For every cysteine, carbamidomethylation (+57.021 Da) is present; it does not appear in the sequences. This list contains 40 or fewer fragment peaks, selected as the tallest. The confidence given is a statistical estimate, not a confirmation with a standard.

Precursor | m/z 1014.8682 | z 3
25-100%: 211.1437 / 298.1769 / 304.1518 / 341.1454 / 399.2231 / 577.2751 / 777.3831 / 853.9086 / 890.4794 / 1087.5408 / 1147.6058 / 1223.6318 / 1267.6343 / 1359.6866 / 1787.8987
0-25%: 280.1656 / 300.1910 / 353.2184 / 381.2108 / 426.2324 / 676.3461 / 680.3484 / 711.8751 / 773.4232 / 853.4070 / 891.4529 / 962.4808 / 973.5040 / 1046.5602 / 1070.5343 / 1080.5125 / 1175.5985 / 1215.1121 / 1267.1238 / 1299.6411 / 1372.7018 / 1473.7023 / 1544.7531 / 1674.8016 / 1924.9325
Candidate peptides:
1) VVTPLSPPTNLHLEANPDTGVLTVSWER - strong
Mods: none
Calculated mass: 3041.5822 Da
Precursor mass error: +0.2 ppm
Share of listed intensity explained: 64%
Bond coverage: 12 of 27
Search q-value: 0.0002
Protein's organism: Homo sapiens
Peak identities: 1223.6318 [y22^2+], 1359.6866 [y12], 298.1769 [internal-VTP], 1267.6343 [y23^2+ iso1], 890.4794 [y7], 1147.6058 [y10], 577.2751 [y4], 777.3831 [y6], 211.1437 [internal-PL], 399.2231 [internal-TPLS], 1267.1238 [y23^2+], 1215.1121 [y22-NH3^2+], 1544.7531 [y14], 1046.5602 [y9], 426.2324 [internal-PTNL], 280.1656 [internal-VTP-H2O], 680.3484 [y12^2+], 1175.5985 [b23-NH3^2+], 300.1910 [b3], 676.3461 [y5], 962.4808 [y17^2+]

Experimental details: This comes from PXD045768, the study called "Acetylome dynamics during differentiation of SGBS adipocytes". Source organism: Homo sapiens. Sample conditions: strain: SGBS; material: differentiating adipocytes (cells); treatment: adipogenic differentiation; extract: acetyl-lysine immunoaffinity enriched peptides. Digested with trypsin. Note that the instrument was Q Exactive HF.